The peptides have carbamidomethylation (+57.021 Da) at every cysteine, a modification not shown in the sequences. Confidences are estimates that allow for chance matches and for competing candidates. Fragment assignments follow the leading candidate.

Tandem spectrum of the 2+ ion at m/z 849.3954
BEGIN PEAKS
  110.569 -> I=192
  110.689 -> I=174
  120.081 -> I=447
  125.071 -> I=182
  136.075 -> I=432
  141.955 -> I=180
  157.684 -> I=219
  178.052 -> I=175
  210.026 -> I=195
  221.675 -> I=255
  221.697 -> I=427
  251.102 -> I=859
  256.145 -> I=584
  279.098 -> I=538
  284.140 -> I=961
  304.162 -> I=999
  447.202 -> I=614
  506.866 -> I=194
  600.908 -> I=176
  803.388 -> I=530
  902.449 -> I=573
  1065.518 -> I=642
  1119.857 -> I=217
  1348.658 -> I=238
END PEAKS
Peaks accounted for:
304.162 → y2+
803.388 → y7+
902.449 → y8+
1065.518 → y9+
1348.658 → y11+
279.098 → b2+
251.102 → a2+
256.145 → internal PW-CO
284.140 → internal PW
447.202 → internal PWY
136.075 → immonium Y
Best hit: DYAPWYVVEGVDER
Match probability: 90%
Formula: C78H108N18O25 | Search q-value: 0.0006 | Observed mass: 1696.776 Da | Order not fixed by the main ion series: D1-Y2, P4-W5, V8-D12, E13-R14

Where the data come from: The enzyme used for digestion was trypsin. The experiment used Orbitrap Fusion as its mass spectrometer. Fragment peaks have been charge-reduced to 1+ wherever their charge could be determined.